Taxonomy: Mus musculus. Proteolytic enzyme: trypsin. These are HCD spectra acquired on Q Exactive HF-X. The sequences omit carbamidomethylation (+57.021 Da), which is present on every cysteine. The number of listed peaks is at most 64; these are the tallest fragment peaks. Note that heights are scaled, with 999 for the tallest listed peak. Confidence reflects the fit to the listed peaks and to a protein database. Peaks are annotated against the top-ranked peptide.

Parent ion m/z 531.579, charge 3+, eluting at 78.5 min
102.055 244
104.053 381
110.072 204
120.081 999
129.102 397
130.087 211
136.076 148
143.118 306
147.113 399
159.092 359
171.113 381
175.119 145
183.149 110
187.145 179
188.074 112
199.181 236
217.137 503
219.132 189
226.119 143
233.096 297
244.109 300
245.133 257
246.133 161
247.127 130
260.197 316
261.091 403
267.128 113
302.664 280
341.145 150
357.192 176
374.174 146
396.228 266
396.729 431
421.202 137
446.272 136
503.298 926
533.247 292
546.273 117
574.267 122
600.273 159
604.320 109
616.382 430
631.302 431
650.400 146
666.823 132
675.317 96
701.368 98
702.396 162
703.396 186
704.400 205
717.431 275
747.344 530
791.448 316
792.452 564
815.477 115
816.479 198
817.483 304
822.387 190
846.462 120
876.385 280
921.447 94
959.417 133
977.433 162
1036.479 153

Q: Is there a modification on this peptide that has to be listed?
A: Nope.

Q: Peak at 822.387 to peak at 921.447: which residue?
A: Gap 99.060: valine (V), residue mass 99.068.

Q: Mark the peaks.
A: Imm-E 102.055 | Imm-M 104.053 | Imm-H 110.072 | Imm-F 120.081 | y1 175.119 | a2 233.096 | b2 261.091 | int PQD 341.145 | y10+++ 421.202 | y4 546.273 | y9-NH3++ 574.267 | y10++ 631.302 | y11++ 666.823 | y5 675.317 | y6 822.387 | y7 921.447 | y8 1036.479

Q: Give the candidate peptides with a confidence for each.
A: MEAPQDVFEHSFR
Match confidence: 99%
Probable co-eluting peptide: FNRDVDETIGWIK, 3+, precursor 531.61. Ions: y1 147.113 | y2 260.197 | y3 446.272 | y4 503.298 | b4 533.247 | y5 616.382 | y6 717.431 | b6 747.344 | b7 876.385 | b8 977.433